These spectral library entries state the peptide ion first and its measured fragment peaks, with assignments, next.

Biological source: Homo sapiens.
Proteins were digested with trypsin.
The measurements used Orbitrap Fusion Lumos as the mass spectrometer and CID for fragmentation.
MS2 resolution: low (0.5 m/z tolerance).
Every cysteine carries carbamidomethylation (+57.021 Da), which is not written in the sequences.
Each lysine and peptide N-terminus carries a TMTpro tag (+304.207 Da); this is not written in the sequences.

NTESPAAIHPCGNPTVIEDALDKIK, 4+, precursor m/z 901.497
Peak: 451.16 / 0.11 [y1]
Peak: 452.90 / 0.07
Peak: 498.84 / 0.10 [y3²⁺]
Peak: 564.32 / 0.04 [y2]
Peak: 613.14 / 0.19 [y5²⁺ or b9²⁺]
Peak: 648.24 / 0.10 [y6²⁺]
Peak: 649.21 / 0.05
Peak: 657.61 / 0.05
Peak: 705.77 / 0.06
Peak: 726.05 / 0.04
Peak: 736.29 / 0.08 [b4]
Peak: 793.41 / 0.27 [y16³⁺]
Peak: 826.97 / 0.09 [y9²⁺]
Peak: 827.94 / 0.07
Peak: 832.98 / 0.08
Peak: 838.94 / 0.12
Peak: 840.61 / 0.05
Peak: 841.56 / 0.04
Peak: 861.33 / 0.05
Peak: 873.05 / 0.04
Peak: 875.04 / 0.06
Peak: 876.51 / 0.05
Peak: 889.47 / 0.04
Peak: 926.32 / 0.04 [b15²⁺]
Peak: 957.09 / 0.05
Peak: 975.67 / 0.42 [y12²⁺]
Peak: 985.53 / 0.06
Peak: 996.44 / 0.06 [y3]
Peak: 1013.98 / 0.12 [b23³⁺]
Peak: 1032.93 / 0.09 [y13²⁺ or b17²⁺]
Peak: 1051.62 / 0.08 [b24³⁺]
Peak: 1052.32 / 0.10 [y14-H2O²⁺]
Peak: 1061.00 / 0.05 [y14²⁺]
Peak: 1062.09 / 0.05
Peak: 1088.59 / 0.24 [b8]
Peak: 1089.43 / 0.06 [b8 isotope]
Peak: 1090.23 / 0.05
Peak: 1111.67 / 0.05 [y4]
Peak: 1112.64 / 0.04 [y4 isotope]
Peak: 1125.22 / 0.19
Peak: 1141.05 / 0.11 [y15²⁺]
Peak: 1142.94 / 0.04
Peak: 1144.25 / 0.16
Peak: 1145.28 / 0.05
Peak: 1148.42 / 0.08
Peak: 1149.08 / 0.07
Peak: 1150.06 / 1.00
Peak: 1151.28 / 0.07
Peak: 1154.47 / 0.10 [b19²⁺]
Peak: 1155.11 / 0.06
Peak: 1180.52 / 0.06
Peak: 1181.50 / 0.05
Peak: 1188.81 / 0.05
Peak: 1189.79 / 0.98 [y16²⁺]
Peak: 1191.64 / 0.04
Peak: 1224.59 / 0.06 [y5]
Peak: 1225.56 / 0.15 [b9]
Peak: 1226.62 / 0.04 [b9 isotope]
Peak: 1258.22 / 0.05 [y17²⁺]
Peak: 1303.93 / 0.07
Peak: 1304.59 / 0.09 [b10-H2O or b22²⁺]
Peak: 1382.61 / 0.05
Peak: 1498.74 / 0.04
Peak: 1647.12 / 0.09
P(correct): 99%

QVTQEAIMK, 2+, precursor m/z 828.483
Peak: 260.13 / 0.02
Peak: 319.05 / 0.02
Peak: 323.11 / 0.02
Peak: 339.32 / 0.02
Peak: 433.22 / 0.07
Peak: 451.24 / 0.13 [y1]
Peak: 532.28 / 0.17 [b2]
Peak: 582.28 / 0.24 [y2]
Peak: 616.05 / 0.04
Peak: 627.81 / 0.03
Peak: 633.59 / 0.06
Peak: 646.34 / 0.03
Peak: 658.48 / 0.02
Peak: 659.18 / 0.04
Peak: 677.20 / 0.03
Peak: 695.36 / 0.11 [y3]
Peak: 713.42 / 0.03
Peak: 749.57 / 0.03
Peak: 754.92 / 0.04
Peak: 761.10 / 0.03
Peak: 765.79 / 0.05
Peak: 766.62 / 0.06
Peak: 791.09 / 0.02
Peak: 792.40 / 1.00
Peak: 797.62 / 0.04
Peak: 798.32 / 0.13
Peak: 799.78 / 0.02
Peak: 805.90 / 0.03
Peak: 819.19 / 0.12 [precursor-H2O²⁺]
Peak: 820.13 / 0.16
Peak: 862.36 / 0.03 [a5]
Peak: 874.05 / 0.03
Peak: 877.81 / 0.03
Peak: 890.24 / 0.14 [b5]
Peak: 892.32 / 0.03
Peak: 895.28 / 0.03
Peak: 923.67 / 0.02
Peak: 955.51 / 0.02
Peak: 961.46 / 0.21 [b6]
Peak: 1006.38 / 0.06
Peak: 1017.64 / 0.03
Peak: 1023.33 / 0.04
Peak: 1031.46 / 0.02
Peak: 1074.67 / 0.16 [b7]
Peak: 1077.10 / 0.02
Peak: 1094.28 / 0.04
Peak: 1104.54 / 0.02
Peak: 1124.71 / 0.10 [y7]
Peak: 1188.20 / 0.02
Peak: 1205.61 / 0.11 [b8]
Peak: 1207.00 / 0.02
Peak: 1224.78 / 0.07
Peak: 1426.76 / 0.09
Peak: 1480.59 / 0.02
Peak: 1482.52 / 0.04
Peak: 1483.63 / 0.02
Peak: 1496.61 / 0.05
Peak: 1497.82 / 0.09
Peak: 1498.72 / 0.40
Peak: 1499.48 / 0.09
Peak: 1500.82 / 0.13
Peak: 1501.97 / 0.04
Peak: 1526.41 / 0.02
Peak: 1527.17 / 0.05
P(correct): 99%

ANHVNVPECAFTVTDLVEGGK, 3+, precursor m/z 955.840
Peak: 420.44 / 0.05
Peak: 451.35 / 0.14 [y1]
Peak: 508.23 / 0.09 [y2]
Peak: 564.27 / 0.07
Peak: 565.28 / 0.50 [y3]
Peak: 566.41 / 0.07 [y3 isotope]
Peak: 676.46 / 0.09 [y4-H2O]
Peak: 694.29 / 0.55 [y4]
Peak: 695.29 / 0.04 [y4 isotope]
Peak: 698.58 / 0.04
Peak: 726.12 / 0.08
Peak: 761.27 / 0.05
Peak: 772.24 / 0.06 [b11²⁺]
Peak: 779.41 / 0.07
Peak: 789.82 / 0.04
Peak: 792.49 / 0.05
Peak: 793.31 / 0.12 [y5]
Peak: 794.12 / 0.05 [y5 isotope]
Peak: 798.79 / 0.04
Peak: 813.66 / 0.17 [b12-H2O²⁺]
Peak: 814.56 / 0.05
Peak: 822.79 / 0.07 [b12²⁺]
Peak: 840.29 / 0.05 [b5]
Peak: 863.40 / 0.18 [b13-H2O²⁺]
Peak: 864.42 / 0.05
Peak: 872.31 / 0.15 [b13²⁺]
Peak: 873.13 / 0.06
Peak: 906.35 / 0.08 [y6]
Peak: 913.95 / 0.05 [b14-H2O²⁺]
Peak: 920.29 / 0.05
Peak: 921.01 / 0.13
Peak: 921.84 / 0.05
Peak: 922.80 / 0.13 [b14²⁺]
Peak: 925.04 / 0.08
Peak: 935.10 / 0.05
Peak: 937.43 / 0.08
Peak: 938.37 / 0.04
Peak: 939.41 / 0.25 [b6]
Peak: 940.34 / 0.36
Peak: 946.82 / 0.05
Peak: 980.47 / 0.38 [b15²⁺]
Peak: 1021.29 / 0.12 [y7]
Peak: 1036.98 / 0.42 [b16²⁺]
Peak: 1072.50 / 0.05
Peak: 1077.86 / 0.07
Peak: 1085.86 / 0.06
Peak: 1086.59 / 0.56 [b17²⁺]
Peak: 1087.74 / 0.05
Peak: 1120.34 / 0.06 [y18²⁺]
Peak: 1122.46 / 0.18 [y8]
Peak: 1142.12 / 0.05 [b18-H2O²⁺]
Peak: 1151.20 / 1.00 [b18²⁺]
Peak: 1167.26 / 0.05
Peak: 1179.73 / 0.32 [b19²⁺]
Peak: 1207.95 / 0.21 [b20²⁺]
Peak: 1221.79 / 0.11 [y9]
Peak: 1322.68 / 0.06 [y10]
Peak: 1355.80 / 0.07
Peak: 1459.83 / 0.09
Peak: 1680.72 / 0.05
Peak: 1752.88 / 0.09
Peak: 1754.87 / 0.08
Peak: 1755.88 / 0.04
Peak: 1926.75 / 0.06 [y15]
P(correct): 99%

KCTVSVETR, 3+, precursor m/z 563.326
Peak: 230.12 / 0.02
Peak: 276.02 / 0.21 [y2]
Peak: 355.27 / 0.01
Peak: 369.24 / 0.03 [b1²⁺]
Peak: 449.42 / 0.02
Peak: 490.10 / 0.01
Peak: 535.19 / 0.01
Peak: 546.28 / 0.01
Peak: 548.59 / 0.04
Peak: 549.25 / 0.05 [b4²⁺]
Peak: 553.42 / 0.02
Peak: 554.29 / 0.03
Peak: 556.89 / 0.04
Peak: 557.74 / 0.02
Peak: 583.84 / 0.03 [b5-H2O²⁺]
Peak: 591.09 / 0.01
Peak: 592.75 / 0.05 [b5²⁺]
Peak: 633.33 / 0.02
Peak: 641.98 / 0.04
Peak: 683.96 / 0.02
Peak: 692.91 / 0.04
Peak: 706.89 / 0.59 [b7²⁺]
Peak: 729.86 / 0.10
Peak: 744.25 / 0.02
Peak: 756.93 / 0.06
Peak: 758.07 / 0.01
Peak: 764.58 / 0.08
Peak: 765.85 / 1.00
Peak: 767.10 / 0.28
Peak: 779.89 / 0.04
Peak: 780.82 / 0.02
Peak: 790.94 / 0.01
Peak: 951.58 / 0.02 [y8]
Peak: 970.50 / 0.04 [a3]
Peak: 1183.69 / 0.01
Peak: 1255.48 / 0.02
Peak: 1356.59 / 0.01
Peak: 1377.58 / 0.01
P(correct): 99%

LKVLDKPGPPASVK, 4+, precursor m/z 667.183
Peak: 305.19 / 0.02
Peak: 411.76 / 0.02
Peak: 425.80 / 0.07 [b2²⁺]
Peak: 451.36 / 0.10 [y1]
Peak: 452.31 / 0.02 [y1 isotope]
Peak: 461.45 / 0.02
Peak: 475.21 / 0.12 [b3²⁺]
Peak: 476.07 / 0.03
Peak: 517.26 / 0.02
Peak: 529.00 / 0.03 [y8²⁺]
Peak: 530.23 / 0.02
Peak: 531.91 / 0.04 [b4²⁺]
Peak: 537.45 / 0.14
Peak: 574.24 / 0.02
Peak: 576.15 / 0.11
Peak: 589.44 / 0.35 [b5²⁺]
Peak: 591.15 / 0.02
Peak: 611.76 / 0.04
Peak: 621.13 / 0.05
Peak: 625.92 / 0.24
Peak: 627.30 / 0.03
Peak: 632.43 / 0.02
Peak: 637.34 / 0.04 [y3]
Peak: 638.37 / 0.02 [y3 isotope]
Peak: 645.27 / 0.03
Peak: 649.19 / 0.11
Peak: 650.15 / 0.03
Peak: 653.45 / 0.03
Peak: 658.50 / 0.07
Peak: 661.39 / 0.09
Peak: 677.12 / 0.04
Peak: 706.08 / 0.02
Peak: 728.06 / 0.03
Peak: 733.27 / 0.02
Peak: 738.91 / 0.02
Peak: 745.03 / 0.25 [y9²⁺]
Peak: 750.33 / 0.20 [y13³⁺]
Peak: 751.32 / 0.03
Peak: 758.43 / 0.03
Peak: 775.56 / 0.03
Peak: 803.64 / 0.02
Peak: 805.51 / 0.11 [y5]
Peak: 813.13 / 0.09
Peak: 814.11 / 0.02
Peak: 831.63 / 0.05
Peak: 837.50 / 1.00
Peak: 838.93 / 0.02
Peak: 847.06 / 0.04
Peak: 859.29 / 0.02
Peak: 882.50 / 0.03 [b8²⁺]
Peak: 902.30 / 0.04
Peak: 920.91 / 0.04
Peak: 921.81 / 0.14 [a3]
Peak: 922.98 / 0.13
Peak: 949.60 / 0.02
Peak: 1023.56 / 0.02
Peak: 1033.37 / 0.03
Peak: 1051.27 / 0.02
Peak: 1056.54 / 0.04 [y8]
Peak: 1057.70 / 0.02 [y8 isotope]
Peak: 1141.65 / 0.02
Peak: 1176.55 / 0.03
Peak: 1178.02 / 0.07
Peak: 1178.91 / 0.05
P(correct): 99%